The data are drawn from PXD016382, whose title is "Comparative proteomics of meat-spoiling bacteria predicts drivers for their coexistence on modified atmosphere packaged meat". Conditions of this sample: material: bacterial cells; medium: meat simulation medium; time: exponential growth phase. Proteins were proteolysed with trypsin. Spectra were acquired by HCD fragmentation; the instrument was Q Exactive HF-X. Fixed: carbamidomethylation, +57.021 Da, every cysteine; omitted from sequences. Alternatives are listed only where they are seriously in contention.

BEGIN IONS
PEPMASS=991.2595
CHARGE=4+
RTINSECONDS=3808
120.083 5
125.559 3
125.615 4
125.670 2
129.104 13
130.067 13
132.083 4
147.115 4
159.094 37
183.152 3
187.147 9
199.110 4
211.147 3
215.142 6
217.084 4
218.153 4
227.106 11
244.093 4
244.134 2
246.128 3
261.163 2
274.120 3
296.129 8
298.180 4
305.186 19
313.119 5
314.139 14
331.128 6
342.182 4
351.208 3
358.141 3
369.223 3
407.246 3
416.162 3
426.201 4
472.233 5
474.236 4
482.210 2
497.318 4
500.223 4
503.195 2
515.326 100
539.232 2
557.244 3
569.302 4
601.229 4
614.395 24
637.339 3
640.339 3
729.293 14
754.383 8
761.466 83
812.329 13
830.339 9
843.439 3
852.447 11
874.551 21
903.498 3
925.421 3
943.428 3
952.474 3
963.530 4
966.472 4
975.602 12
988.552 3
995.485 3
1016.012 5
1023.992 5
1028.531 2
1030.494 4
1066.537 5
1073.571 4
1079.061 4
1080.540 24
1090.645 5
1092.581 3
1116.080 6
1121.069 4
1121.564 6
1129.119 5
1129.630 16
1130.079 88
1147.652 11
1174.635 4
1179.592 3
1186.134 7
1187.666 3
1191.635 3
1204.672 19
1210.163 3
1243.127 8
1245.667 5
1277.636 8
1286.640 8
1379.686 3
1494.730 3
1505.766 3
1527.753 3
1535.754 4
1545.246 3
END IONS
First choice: IDKPDANPDNVMQALTEHGLVPESWGGDTIFVPISAK
Match probability: 99%
Formula: C176H273N45O57S; Theoretical neutral mass: 3960.9568 Da; Organism: Brochothrix thermosphacta; Precursor neutral mass: 3961.009 Da; Stretches of unproven order: I1-D5, P8-D9, N10-H18, P22-E23, G27-D28, P33-I34
Assigned peaks: 120.083 imm F | 129.104 y1-H2O | 147.115 y1 | 159.094 imm W | 183.152 internal-PI-CO | 187.147 internal-LT-CO | 199.110 internal-PE-CO | 211.147 internal-PI | 215.142 internal-LT | 217.084 internal-ES | 218.153 y2 | 227.106 internal-PE | 244.134 internal-DK | 246.128 internal-SW-CO | 261.163 internal-IF | 274.120 internal-SW | 296.129 internal-PES-H2O | 298.180 internal-PIS | 305.186 y3 | 314.139 internal-PES | 331.128 internal-GGDT | 407.246 internal-HGLV | 416.162 internal-WGGD | 426.201 internal-PDNV | 497.318 y5-H2O | 500.223 internal-PESW | 515.326 y5 | 557.244 internal-PDNVM | 569.302 b5 | 614.395 y6 | 640.339 b6 | 754.383 b7 | 761.466 y7 | 843.439 y16-H2O++ | 852.447 y16++ | 874.551 y8 | 966.472 b9 | 975.602 y9 | 995.485 b18++ | 1023.992 b19++ | 1080.540 b20++ | 1121.069 b21-H2O++ | 1121.564 b21-NH3++ | 1129.630 y11-H2O | 1130.079 b21++ | 1147.652 y11 | 1204.672 y12 | 1243.127 b23++ | 1277.636 b24-H2O++ | 1286.640 b24++ | 1379.686 b25++